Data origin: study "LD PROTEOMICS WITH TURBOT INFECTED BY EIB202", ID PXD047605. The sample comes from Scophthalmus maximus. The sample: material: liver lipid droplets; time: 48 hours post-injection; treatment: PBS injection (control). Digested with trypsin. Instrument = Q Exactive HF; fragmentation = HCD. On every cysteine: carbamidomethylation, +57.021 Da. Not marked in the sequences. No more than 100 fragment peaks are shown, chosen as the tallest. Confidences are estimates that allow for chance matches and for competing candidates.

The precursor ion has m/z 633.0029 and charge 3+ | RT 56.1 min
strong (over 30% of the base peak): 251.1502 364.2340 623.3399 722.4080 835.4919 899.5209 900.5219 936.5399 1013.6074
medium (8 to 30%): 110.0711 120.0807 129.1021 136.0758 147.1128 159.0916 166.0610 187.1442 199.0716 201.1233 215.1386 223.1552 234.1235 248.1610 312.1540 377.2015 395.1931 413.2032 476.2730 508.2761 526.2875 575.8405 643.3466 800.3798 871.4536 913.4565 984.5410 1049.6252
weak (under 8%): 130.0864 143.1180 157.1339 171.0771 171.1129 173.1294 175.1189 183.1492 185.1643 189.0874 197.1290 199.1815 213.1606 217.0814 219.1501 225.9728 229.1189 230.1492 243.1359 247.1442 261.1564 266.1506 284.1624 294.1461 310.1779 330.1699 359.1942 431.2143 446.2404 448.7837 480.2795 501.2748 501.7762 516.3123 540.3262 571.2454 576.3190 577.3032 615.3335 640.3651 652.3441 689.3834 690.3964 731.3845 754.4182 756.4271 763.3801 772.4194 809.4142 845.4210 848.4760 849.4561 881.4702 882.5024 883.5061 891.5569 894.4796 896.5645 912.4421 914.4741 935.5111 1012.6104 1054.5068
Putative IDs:
1) TKPTDQELLDLYGLYK | 0.90
Monoisotopic mass: 1895.9880 Da
Cleavages seen: 9 of 15
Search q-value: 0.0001
Peak annotations:
y1-H2O 129.1021
y1-NH3 130.0864
Imm-Y 136.0758
y1 147.1128
b2 230.1492
y2 310.1779
y4 480.2795
y5 643.3466
y6 756.4271
b7 800.3798
y7 871.4536
b8 913.4565
y8 984.5410
Probable co-eluting peptide: ESLTLVFVETK, charge 2, m/z 633.35; its peaks: b2 217.0814, y2 248.1610, y3 377.2015, b4 431.2143, y4 476.2730, y5 623.3399, y6 722.4080, y7 835.4919, y8 936.5399, y9 1049.6252